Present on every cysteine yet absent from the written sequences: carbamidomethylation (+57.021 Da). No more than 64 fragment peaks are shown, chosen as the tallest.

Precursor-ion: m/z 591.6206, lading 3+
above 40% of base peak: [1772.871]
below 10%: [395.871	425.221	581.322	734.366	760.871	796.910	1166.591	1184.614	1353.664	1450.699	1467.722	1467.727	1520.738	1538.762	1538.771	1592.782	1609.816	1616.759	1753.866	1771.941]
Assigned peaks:
425.221  y3 +YSR
581.322  y4 +R
1184.614  y10
1467.722  y13 +PAD
734.366  y13^2
1538.762  y14 +A
1166.591  y10-H2O
1450.699  y13-NH3
1520.738  y14-H2O
1592.782  y15-NH3
1772.871  parent
Top candidate: YAAPADRFAGGDRYSR
Estimated probability: 90%
Modified residues: none
Theoretical neutral mass: 1771.8390 Da
Precursor error: +0.5 ppm
Bonds covered: 5 of 15
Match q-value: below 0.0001
Neutral mass: 1771.840 Da

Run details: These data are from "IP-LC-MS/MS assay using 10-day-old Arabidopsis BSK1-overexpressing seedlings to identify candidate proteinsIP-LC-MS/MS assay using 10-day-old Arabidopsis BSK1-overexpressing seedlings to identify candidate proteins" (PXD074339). The sample was sourced from Arabidopsis thaliana. Sample conditions: material: seedlings; time: 10 days; extract: anti-GFP immunoprecipitation. Proteolysis was carried out with trypsin. Instrument: timsTOF Pro (fragmentation by CID).